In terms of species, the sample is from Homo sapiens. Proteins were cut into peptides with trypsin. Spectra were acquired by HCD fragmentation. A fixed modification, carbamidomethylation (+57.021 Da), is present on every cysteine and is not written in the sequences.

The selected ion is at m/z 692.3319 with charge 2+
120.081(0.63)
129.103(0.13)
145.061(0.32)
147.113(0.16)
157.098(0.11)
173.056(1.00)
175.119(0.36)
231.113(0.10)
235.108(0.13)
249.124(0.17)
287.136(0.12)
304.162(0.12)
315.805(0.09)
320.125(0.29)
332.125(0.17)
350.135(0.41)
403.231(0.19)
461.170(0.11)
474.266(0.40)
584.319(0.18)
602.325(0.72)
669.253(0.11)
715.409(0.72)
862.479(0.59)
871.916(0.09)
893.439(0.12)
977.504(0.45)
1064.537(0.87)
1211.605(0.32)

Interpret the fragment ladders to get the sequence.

For precursor m/z 692.3319 and charge 2+: neutral mass 1382.649 Da.

y series, read from the C-terminus, beginning at water plus a proton (19.018):
y1 175.119: +156.101 = R
y2 304.162: +129.043 = E
y3 403.231: +99.069 = V
y4 474.266: +71.035 = A
y5 602.325: +128.059 = Q
y6 715.409: +113.084 = L/I
y7 862.479: +147.070 = F
y8 977.504: +115.025 = D
y9 1064.537: +87.033 = S
y10 1211.605: +147.068 = F
Intact peptide (MH+) less the final y ion: 172.05 = possibly D + G (order not shown)

b ions in order from the N-terminus, measured from a proton (1.007):
b(n) 173.056: +172.049 = possibly D + G (order not shown)
b(n) 320.125: +147.069 = F
b(n) 669.253: +349.128 = possibly W + Y (order not shown)

These steps get as far as [172.049 Da]FSDFLQAVER, leaving the gaps open. Leu and Ile weigh the same, so both are written L.

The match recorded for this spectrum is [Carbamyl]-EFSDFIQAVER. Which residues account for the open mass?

172.049 = [Carbamyl]-E (calculated 172.048)
Peptide mass: 1382.647 Da (calculated).

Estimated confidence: 99%
Peak assignments: b1 (173.056), y9 (1064.537), y5 (602.325), y6 (715.409), imm F (120.081), y7 (862.479), y8 (977.504), int(FSD) (350.135), y4 (474.266), y1 (175.119), y10 (1211.605), a1 (145.061), b2 (320.125), y3 (403.231), y5-H2O (584.319), int(FSD-H2O) (332.125), int(FS) (235.108), y2 (304.162), y2-NH3 (287.136), b5 (669.253)